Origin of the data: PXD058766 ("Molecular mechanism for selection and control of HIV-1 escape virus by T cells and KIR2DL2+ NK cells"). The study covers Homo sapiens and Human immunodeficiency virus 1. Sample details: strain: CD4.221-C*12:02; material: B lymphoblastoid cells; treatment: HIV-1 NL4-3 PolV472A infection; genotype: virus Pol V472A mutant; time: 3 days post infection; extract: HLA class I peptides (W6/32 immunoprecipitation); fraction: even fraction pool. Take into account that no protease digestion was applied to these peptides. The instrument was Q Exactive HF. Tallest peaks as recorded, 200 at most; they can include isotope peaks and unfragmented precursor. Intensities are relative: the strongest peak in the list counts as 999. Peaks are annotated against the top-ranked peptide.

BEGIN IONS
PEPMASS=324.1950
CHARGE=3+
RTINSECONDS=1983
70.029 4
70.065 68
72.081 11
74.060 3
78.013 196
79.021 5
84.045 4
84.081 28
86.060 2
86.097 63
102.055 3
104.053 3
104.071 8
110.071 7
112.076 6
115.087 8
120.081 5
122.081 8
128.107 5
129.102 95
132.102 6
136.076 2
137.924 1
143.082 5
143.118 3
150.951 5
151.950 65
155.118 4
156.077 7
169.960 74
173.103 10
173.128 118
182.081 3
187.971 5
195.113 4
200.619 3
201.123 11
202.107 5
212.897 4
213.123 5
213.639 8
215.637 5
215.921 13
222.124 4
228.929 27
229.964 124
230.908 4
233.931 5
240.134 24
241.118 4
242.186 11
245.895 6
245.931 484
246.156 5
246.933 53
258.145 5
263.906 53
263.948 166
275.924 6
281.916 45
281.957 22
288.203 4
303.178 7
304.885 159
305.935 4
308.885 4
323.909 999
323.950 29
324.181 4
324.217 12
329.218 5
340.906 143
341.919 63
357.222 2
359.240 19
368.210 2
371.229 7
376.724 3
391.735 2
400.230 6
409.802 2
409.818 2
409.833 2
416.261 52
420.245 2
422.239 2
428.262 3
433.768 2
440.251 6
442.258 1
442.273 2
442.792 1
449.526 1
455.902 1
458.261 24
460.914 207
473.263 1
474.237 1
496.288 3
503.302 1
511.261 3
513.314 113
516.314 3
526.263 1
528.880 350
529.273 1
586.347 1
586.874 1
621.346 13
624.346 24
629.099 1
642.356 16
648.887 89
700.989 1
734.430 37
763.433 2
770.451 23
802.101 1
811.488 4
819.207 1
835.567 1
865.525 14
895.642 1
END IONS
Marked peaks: 173.128 is a2, 513.314 is y5, 70.065 is P immonium, 86.097 is L/I immonium, 416.261 is y4, 84.081 is K-NH3 immonium, 458.261 is b4, 624.346 is y6-H2O, 770.451 is y7, 359.240 is y3, 642.356 is y6, 865.525 is y8-H2O, 201.123 is b2, 132.102 is y1, 440.251 is b4-H2O, 329.218 is b3, 288.203 is y2, 84.045 is E-H2O immonium, 376.724 is y7-H2O++, 102.055 is E immonium, 496.288 is y5-NH3, 442.273 is y8++
Putative IDs: {"SLKEPGARL": "high"}
PTMs: none
Molecular formula: C42H75N13O13
Matched intensity: 14%
Backbone bonds with an ion: 8 of 8
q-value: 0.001
Measured neutral mass: 969.563 Da
Residues whose order the peaks leave open: none